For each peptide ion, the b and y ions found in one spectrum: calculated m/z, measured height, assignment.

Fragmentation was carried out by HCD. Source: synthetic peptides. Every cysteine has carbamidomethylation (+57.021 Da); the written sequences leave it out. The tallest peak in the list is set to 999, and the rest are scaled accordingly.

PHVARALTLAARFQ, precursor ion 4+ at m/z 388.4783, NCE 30
147.076 210 y(1)+
235.119 509 b(2)+
281.166 50 b(5)++
294.145 130 y(2)+
296.664 30 y(5)++
316.685 130 b(6)++
334.187 40 b(3)+
373.227 420 b(7)++
405.224 10 b(4)+
419.923 60 b(12)+++
423.751 729 b(8)++
450.246 200 y(3)+
460.272 20 y(8)++
480.293 110 b(9)++
515.811 20 b(10)++
521.283 999 y(4)+
561.326 20 b(5)+
592.320 789 y(5)+
632.363 50 b(6)+
705.404 50 y(6)+
745.447 70 b(7)+
846.494 130 b(8)+

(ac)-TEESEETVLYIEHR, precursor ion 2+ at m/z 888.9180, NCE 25
175.119 250 y(1)+
273.108 100 b(2)+
312.178 360 y(2)+
402.151 539 b(3)+
441.220 529 y(3)+
489.183 170 b(4)+
554.305 500 y(4)+
618.225 190 b(5)+
688.346 240 y(11)++
717.368 909 y(5)+
747.268 150 b(6)+
752.868 140 y(12)++
817.389 180 y(13)++
830.452 999 y(6)+
848.316 180 b(7)+
929.520 340 y(7)+
947.384 120 b(8)+
1030.568 699 y(8)+
1060.468 190 b(9)+
1159.611 480 y(9)+
1288.653 240 y(10)+
1375.685 280 y(11)+

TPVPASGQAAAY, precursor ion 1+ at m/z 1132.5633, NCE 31
199.108 100 b(2)+
298.176 250 b(3)+
395.229 110 b(4)+
466.266 190 b(5)+
553.298 80 b(6)+
610.320 60 b(7)+
738.378 160 b(8)+
809.415 190 b(9)+
835.394 999 y(9)+
880.452 200 b(10)+
934.463 80 y(10)+
951.489 110 b(11)+

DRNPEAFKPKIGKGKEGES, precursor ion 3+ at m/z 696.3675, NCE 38
106.050 60 y(1)+
235.092 10 y(2)+
272.135 210 b(2)+
306.640 40 b(5)++
342.159 30 b(6)++
386.178 350 b(3)+
396.198 20 y(8)++
421.157 20 y(4)+
452.740 30 y(9)++
479.741 10 b(8)++
516.788 110 y(10)++
528.267 250 b(9)++
549.251 80 y(5)+
565.314 410 y(11)++
592.315 140 b(10)++
606.273 320 y(6)+
612.274 460 b(5)+
648.857 110 b(11)++
677.367 30 b(12)++
683.311 649 b(6)+
734.368 130 y(7)+
741.415 90 b(13)++
769.926 30 b(14)++
791.389 539 y(8)+
830.379 799 b(7)+
833.973 70 b(15)++
851.462 20 y(16)++
898.494 40 b(16)++
904.473 420 y(9)+
958.474 999 b(8)+
1032.568 130 y(10)+
1129.621 380 y(11)+
1296.706 20 b(11)+

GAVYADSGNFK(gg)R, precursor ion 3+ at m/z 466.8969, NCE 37
129.066 290 b(2)+
175.119 719 y(1)+
228.134 340 b(3)+
417.257 410 y(2)+
564.325 410 y(3)+
678.368 360 y(4)+
735.390 579 y(5)+
822.422 999 y(6)+
937.449 899 y(7)+
1008.486 679 y(8)+

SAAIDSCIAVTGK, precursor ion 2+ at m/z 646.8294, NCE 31
147.113 90 y(1)+
159.076 549 b(2)+
204.134 140 y(2)+
230.114 809 b(3)+
305.182 370 y(3)+
343.198 80 b(4)+
404.250 140 y(4)+
458.225 20 b(5)+
475.287 180 y(5)+
532.276 70 y(10)++
588.372 100 y(6)+
748.402 100 y(7)+
835.434 330 y(8)+
950.461 999 y(9)+
1063.545 310 y(10)+
1134.582 150 y(11)+

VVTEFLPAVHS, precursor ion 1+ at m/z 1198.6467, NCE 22
243.109 70 y(2)+
510.267 999 y(5)+
576.303 90 b(5)+
623.351 110 y(6)+
689.387 260 b(6)+
770.420 80 y(7)+
857.477 150 b(8)+
956.545 330 b(9)+
1000.510 60 y(9)+